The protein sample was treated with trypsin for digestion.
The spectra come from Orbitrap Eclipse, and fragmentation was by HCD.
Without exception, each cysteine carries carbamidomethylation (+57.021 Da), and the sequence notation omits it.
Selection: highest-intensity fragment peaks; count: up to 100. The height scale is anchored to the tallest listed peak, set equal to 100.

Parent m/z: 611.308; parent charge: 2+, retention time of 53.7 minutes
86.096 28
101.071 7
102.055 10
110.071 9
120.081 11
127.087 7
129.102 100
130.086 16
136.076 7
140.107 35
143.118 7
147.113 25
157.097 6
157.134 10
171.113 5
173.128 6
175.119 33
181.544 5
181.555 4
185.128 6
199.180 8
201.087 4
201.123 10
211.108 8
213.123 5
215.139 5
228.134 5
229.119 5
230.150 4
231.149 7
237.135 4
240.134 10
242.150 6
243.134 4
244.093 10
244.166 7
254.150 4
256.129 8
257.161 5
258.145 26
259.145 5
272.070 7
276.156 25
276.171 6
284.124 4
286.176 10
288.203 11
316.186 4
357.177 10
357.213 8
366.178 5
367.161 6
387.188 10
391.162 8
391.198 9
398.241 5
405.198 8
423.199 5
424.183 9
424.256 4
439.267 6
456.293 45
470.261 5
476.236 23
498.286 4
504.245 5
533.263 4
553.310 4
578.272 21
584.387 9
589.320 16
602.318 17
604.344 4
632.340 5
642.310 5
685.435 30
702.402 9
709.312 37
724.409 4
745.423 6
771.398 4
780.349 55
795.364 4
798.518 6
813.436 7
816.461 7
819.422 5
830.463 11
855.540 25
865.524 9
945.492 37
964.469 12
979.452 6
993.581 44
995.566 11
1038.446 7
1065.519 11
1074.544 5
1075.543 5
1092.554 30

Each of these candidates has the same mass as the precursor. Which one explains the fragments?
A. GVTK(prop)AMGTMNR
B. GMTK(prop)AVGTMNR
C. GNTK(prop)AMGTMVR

Answer: A
Ion types: b and y; matched: 9 for A, 2 for B and 1 for C.

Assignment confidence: 0.90
Peak annotations:
  175.119 y1
  578.272 y5
  709.312 y6
  780.349 y7
  964.469 y8
  1065.519 y9
  533.263 y9^2
  157.097 b2
  258.145 b3
  240.134 b3-H2O
  424.256 b4-H2O
  129.102 a2
  230.150 a3
  357.213 TK(prop)A internal